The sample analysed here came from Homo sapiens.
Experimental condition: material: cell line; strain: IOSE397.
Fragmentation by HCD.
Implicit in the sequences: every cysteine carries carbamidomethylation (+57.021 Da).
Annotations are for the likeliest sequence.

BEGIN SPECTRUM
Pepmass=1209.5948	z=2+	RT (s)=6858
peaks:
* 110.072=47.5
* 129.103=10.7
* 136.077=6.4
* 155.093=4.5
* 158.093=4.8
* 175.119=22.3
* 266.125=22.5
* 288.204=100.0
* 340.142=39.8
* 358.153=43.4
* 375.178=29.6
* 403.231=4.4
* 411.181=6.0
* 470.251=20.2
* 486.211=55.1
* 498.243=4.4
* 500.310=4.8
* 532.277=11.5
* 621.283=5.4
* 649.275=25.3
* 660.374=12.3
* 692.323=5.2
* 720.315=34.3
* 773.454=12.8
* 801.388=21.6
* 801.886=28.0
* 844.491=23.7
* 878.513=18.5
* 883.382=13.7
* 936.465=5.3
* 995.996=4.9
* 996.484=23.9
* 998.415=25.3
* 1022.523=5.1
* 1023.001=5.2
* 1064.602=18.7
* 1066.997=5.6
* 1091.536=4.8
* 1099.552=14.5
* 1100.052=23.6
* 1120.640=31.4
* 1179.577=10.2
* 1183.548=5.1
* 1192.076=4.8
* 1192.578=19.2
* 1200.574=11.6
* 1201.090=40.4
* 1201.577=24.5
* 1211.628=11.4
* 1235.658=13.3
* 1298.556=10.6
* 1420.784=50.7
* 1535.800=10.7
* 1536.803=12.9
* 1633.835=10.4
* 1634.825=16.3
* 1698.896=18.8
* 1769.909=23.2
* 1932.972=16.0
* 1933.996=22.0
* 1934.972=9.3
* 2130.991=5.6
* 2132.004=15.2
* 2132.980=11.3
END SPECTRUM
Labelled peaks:
y1: 175.12
y2: 288.20
y3: 403.23
y4: 532.28
y5: 660.37
y6: 773.45
y7: 844.49
y9: 1120.64
y10: 1235.66
y12: 1420.78
y13: 1535.80
y14: 1698.90
y15: 1769.91
y16: 1932.97
y18 2+: 1099.55
b3: 358.15
b4: 486.21
b5: 649.28
b6: 720.32
b7: 883.38
b8: 998.42
b11: 1298.56
b18: 2130.99
y1-NH3: 158.09
y17-NH3 2+: 1022.52
b3-H2O: 340.14
a5: 621.28
precursor-H2O 2+: 1200.57
precursor-NH3 2+: 1201.09
internal HQ: 266.13
immonium H: 110.07
immonium Y: 136.08
y18 2+ iso1: 1100.05
y13 iso1: 1536.80
Candidate peptides:
  GYHQYAYDGKDYIALKEDLR: 0.99
Chemical formula: C110H160N28O34 | Calculated mass: 2417.1652 Da | Explained intensity: 68% | Cleavages seen: 16 of 19 | Precursor neutral mass: 2417.175 Da | Order not shown by the fragments: G1-Y2, G9-K10, Y12-I13